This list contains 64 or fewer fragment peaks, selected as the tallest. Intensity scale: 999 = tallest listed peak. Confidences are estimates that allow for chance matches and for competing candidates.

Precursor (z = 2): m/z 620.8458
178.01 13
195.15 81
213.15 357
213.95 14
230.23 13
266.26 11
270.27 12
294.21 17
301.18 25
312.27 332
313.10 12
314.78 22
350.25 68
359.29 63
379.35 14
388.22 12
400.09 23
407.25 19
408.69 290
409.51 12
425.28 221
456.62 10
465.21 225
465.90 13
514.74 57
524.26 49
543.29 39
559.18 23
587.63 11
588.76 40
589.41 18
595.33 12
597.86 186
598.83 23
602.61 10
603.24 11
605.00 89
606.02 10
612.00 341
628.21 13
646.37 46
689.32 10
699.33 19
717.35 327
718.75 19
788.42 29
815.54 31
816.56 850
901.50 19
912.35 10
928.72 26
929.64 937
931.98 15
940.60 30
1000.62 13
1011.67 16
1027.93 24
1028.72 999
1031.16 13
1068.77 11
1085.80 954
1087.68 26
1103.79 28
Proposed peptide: (tmt)-ASGNSAVIVGH 99%
Mods: a TMT 6/10/11-plex tag on the N-terminus; Chemical formula: C50[13C]4H90N15[15N]O17; Mass error: -0.3 ppm; Share of listed intensity explained: 76%; Backbone bonds with an ion: 7 of 10; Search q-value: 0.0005; Organism: Paratrimastix pyriformis; Order not fixed by the main ion series: S2-S5
Interpreted peaks: y2-H2O = 195.15 | y2 = 213.15 | b1 = 301.18 | y3 = 312.27 | y4 = 425.28 | parent-H2O^2+ = 612.00 | b5 = 646.37 | b6 = 717.35 | b7 = 816.56 | b8 = 929.64 | y10 = 940.60 | b9 = 1028.72 | b10 = 1085.80

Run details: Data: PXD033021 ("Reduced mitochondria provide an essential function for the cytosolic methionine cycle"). Sample species: Paratrimastix pyriformis. The peptides come from proteins digested with trypsin. Fragment spectra were generated by CID and measured on Orbitrap Fusion. Fragments were measured at unit resolution, so match them within 0.5 m/z.